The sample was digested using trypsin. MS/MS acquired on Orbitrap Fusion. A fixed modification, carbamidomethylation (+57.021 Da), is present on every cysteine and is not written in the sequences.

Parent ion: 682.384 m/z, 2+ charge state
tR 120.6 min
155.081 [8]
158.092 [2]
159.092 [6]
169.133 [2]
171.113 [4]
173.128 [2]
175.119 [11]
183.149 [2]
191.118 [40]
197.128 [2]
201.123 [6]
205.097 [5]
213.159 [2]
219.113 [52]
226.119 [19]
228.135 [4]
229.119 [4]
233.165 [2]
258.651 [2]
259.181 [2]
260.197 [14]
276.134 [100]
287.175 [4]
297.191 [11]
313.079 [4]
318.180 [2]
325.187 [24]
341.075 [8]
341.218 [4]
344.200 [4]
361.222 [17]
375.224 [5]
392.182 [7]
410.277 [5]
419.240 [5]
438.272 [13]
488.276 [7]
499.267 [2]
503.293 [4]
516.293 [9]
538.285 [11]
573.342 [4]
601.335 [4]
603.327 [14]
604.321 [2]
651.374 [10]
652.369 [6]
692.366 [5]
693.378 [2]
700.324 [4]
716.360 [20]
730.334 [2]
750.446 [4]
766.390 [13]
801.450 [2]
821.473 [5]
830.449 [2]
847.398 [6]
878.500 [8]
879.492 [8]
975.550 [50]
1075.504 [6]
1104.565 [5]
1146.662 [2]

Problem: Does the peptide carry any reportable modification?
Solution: None to report.

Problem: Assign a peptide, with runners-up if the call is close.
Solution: AFGLPGAVLYDIK
Estimated confidence: almost certain, 99%

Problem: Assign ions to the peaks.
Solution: {"b3": 276.134, "b2": 219.113, "y9": 975.550, "a2": 191.118, "GLPG internal": 325.187, "PGA internal": 226.119, "y2": 260.197, "PGAVL internal": 438.272, "y4": 538.285, "y5": 651.374, "PG internal": 155.081, "y8": 878.500, "y9++": 488.276, "LYD internal": 392.182, "DI-CO internal": 201.123, "y7": 821.473, "FG internal": 205.097, "y3": 375.224, "b11": 1104.565, "PGAVLY internal": 601.335, "y11++": 573.342, "y6": 750.446, "DI internal": 229.119, "GL internal": 171.113, "GAVL internal": 341.218, "GAV internal": 228.135, "FGL internal": 318.180, "VL internal": 213.159}

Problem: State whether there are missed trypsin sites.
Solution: None.

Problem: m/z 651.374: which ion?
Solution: The peak at m/z 651.374 is assigned to y5, which represents the last 5 residues (LYDIK), charge 1+.